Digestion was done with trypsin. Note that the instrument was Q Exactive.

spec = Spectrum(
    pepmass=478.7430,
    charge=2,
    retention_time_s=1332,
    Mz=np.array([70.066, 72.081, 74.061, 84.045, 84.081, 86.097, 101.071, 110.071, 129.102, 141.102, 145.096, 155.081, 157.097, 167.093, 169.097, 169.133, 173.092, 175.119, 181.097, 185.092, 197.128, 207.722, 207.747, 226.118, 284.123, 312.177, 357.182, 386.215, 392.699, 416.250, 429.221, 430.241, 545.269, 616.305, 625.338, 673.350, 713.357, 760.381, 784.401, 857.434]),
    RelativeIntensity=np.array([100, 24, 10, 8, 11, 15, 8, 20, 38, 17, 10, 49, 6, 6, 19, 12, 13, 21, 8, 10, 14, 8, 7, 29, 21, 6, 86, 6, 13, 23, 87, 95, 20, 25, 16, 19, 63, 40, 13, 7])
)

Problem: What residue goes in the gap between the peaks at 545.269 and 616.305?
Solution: Observed 71.036, residue mass 71.037, matched to alanine (A).

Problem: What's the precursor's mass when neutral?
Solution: Neutral mass: 955.471 Da; formula: (m/z − 1.00728) × 2.

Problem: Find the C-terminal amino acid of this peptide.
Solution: That is arginine (R).

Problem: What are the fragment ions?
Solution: 70.066 -> imm P; 74.061 -> imm T; 141.102 -> internal AP-CO; 145.096 -> a2; 155.081 -> b2-H2O; 169.097 -> internal AP; 173.092 -> b2; 175.119 -> y1; 226.118 -> b3-H2O; 284.123 -> internal PAD; 357.182 -> y7++; 392.699 -> y8++; 430.241 -> y4; 545.269 -> y5; 616.305 -> y6; 713.357 -> y7; 784.401 -> y8

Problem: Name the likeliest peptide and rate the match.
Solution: ATAPADPASR (confidence 99%)
Probable second peptide in the scan: VPSGAEPATK (2+, m/z 478.76): 197.128 -> b2; 416.250 -> y4; 673.350 -> y7; 760.381 -> y8; 857.434 -> y9